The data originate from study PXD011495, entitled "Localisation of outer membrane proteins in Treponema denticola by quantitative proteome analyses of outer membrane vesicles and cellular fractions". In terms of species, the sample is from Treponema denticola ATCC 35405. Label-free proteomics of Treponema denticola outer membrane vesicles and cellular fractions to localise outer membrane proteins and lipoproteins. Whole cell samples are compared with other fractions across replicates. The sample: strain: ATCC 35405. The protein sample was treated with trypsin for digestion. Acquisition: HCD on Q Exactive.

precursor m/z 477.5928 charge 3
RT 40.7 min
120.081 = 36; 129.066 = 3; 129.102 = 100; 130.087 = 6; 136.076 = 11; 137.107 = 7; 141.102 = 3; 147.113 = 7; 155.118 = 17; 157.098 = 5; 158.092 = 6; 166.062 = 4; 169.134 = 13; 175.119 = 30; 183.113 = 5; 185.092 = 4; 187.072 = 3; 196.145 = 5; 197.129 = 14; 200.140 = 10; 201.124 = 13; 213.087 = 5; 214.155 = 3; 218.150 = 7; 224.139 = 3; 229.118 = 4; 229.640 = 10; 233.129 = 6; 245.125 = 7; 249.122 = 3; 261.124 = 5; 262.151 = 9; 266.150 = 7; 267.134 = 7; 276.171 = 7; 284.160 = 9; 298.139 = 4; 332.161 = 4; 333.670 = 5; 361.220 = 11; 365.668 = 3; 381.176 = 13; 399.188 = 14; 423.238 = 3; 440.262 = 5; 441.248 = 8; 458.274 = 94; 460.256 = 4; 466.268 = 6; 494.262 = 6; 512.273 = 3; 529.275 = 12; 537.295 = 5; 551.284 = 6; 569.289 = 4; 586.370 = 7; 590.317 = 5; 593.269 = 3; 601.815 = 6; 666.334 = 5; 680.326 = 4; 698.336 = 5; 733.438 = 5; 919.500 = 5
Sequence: [Delta:H(2)C(2)]-EKDIGEFKPVSR [0.90]
Modified residues: an acetaldehyde adduct on the N-terminus | Monoisotopic mass: 1429.7565 Da | Cleavages seen: 10 of 11 | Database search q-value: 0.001 | Protein match: Protease complex-associated polypeptide (prcA, F7ITJ4) | Position in protein: 354-365 | Observed mass: 1429.757 Da | Order not fixed by the main ion series: E1-K2
Annotation: 120.08 Imm-F, 158.09 y1-NH3, 169.13 PV-CO internal, 175.12 y1, 187.07 GE internal, 197.13 PV internal, 201.12 DI-CO internal, 229.12 DI internal, 229.64 y4^2, 245.13 y2-NH3, 262.15 y2, 266.15 b2-H2O, 267.13 b2-NH3, 276.17 FK internal, 284.16 b2, 361.22 y3, 381.18 b3-H2O, 399.19 b3, 440.26 y4-H2O, 441.25 y4-NH3, 458.27 y4, 460.26 y8^2, 494.26 b4-H2O, 512.27 b4, 551.28 b5-H2O, 569.29 b5, 586.37 y5, 680.33 b6-H2O, 698.34 b6, 733.44 y6, 919.50 y8